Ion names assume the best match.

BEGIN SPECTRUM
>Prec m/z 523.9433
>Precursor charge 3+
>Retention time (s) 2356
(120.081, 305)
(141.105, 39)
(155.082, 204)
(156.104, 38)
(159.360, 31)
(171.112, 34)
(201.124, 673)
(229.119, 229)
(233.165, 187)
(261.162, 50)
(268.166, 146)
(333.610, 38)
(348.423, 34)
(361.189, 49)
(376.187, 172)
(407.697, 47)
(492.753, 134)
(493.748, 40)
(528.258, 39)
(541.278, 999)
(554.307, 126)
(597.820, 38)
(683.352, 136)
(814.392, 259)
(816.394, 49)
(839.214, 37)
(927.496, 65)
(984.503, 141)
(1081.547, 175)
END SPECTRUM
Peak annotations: y4 = 554.307, y5 = 683.352, y6 = 814.392, y6^2+ = 407.697, y8 = 984.503, y8^2+ = 492.753, y9 = 1081.547, y9^2+ = 541.278, y10^2+ = 597.820, b2 = 229.119, b3 = 376.187, a2 = 201.124, int. PG = 155.082, int. GI = 171.112, int. IF-28 = 233.165, int. IF = 261.162, int. IPG = 268.166, imm(F) = 120.081
Ranking:
  DIFIPGIMEHIER - confident, 99%
Theoretical neutral mass: 1568.8021 Da
Error: +3.8 ppm
Bond coverage: 7 of 12
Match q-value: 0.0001
Observed mass: 1568.808 Da

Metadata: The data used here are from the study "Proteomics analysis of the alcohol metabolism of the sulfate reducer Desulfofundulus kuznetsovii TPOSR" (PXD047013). Derived from Desulfofundulus sp. TPOSR. Conditions of this sample: strain: TPOSR (DSM 110707); genome: GCF_011393055.1; material: cells; treatment: lactate (20 mM) as electron donor; time: mid-exponential phase. Protein digestion was performed with trypsin. MS2 spectra: HCD, acquired on Orbitrap Exploris 480.